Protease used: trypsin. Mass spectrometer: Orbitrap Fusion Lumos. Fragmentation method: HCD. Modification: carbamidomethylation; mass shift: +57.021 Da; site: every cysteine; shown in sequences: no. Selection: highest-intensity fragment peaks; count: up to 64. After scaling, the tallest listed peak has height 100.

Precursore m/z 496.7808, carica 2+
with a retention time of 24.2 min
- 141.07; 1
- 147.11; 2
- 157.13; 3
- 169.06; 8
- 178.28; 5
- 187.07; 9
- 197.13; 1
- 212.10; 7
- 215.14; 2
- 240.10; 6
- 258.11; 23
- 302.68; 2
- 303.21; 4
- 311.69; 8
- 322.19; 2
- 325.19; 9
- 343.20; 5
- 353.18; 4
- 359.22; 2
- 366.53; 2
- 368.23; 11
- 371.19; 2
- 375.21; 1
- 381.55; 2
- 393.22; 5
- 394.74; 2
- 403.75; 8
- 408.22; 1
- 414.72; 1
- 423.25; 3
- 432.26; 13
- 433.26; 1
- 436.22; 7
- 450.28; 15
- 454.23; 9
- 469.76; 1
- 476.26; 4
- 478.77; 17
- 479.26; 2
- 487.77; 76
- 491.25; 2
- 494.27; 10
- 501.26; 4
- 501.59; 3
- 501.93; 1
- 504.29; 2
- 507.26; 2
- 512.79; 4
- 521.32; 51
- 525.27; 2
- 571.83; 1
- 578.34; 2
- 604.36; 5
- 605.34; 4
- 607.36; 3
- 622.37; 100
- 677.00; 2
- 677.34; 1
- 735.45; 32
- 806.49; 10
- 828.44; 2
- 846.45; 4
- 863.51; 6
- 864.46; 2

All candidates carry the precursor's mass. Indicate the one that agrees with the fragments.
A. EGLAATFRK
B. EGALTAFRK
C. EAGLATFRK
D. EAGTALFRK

EGALTAFRK, labeled B. b and y ions matched to peaks: 12 for A, 16 for B, 12 for C and 9 for D.

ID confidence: confident
Matched peaks: 147.11 = y1, 169.06 = b2-H2O, 187.07 = b2, 197.13 = internal-LT-H2O, 215.14 = internal-LT, 240.10 = b3-H2O, 258.11 = b3, 302.68 = y5-H2O++, 303.21 = y2, 311.69 = y5++, 343.20 = a4, 353.18 = b4-H2O, 359.22 = y6-H2O++, 368.23 = y6++, 371.19 = b4, 375.21 = internal-AFR, 394.74 = y7-H2O++, 403.75 = y7++, 414.72 = b8-H2O++, 423.25 = y8-H2O++, 432.26 = y8++, 433.26 = y3-NH3, 450.28 = y3, 454.23 = b5-H2O, 476.26 = internal-TAFR, 487.77 = parent-H2O++, 504.29 = y4-NH3, 521.32 = y4, 525.27 = b6-H2O, 604.36 = y5-H2O, 605.34 = y5-NH3, 622.37 = y5, 735.45 = y6, 806.49 = y7, 828.44 = b8-H2O, 846.45 = b8, 863.51 = y8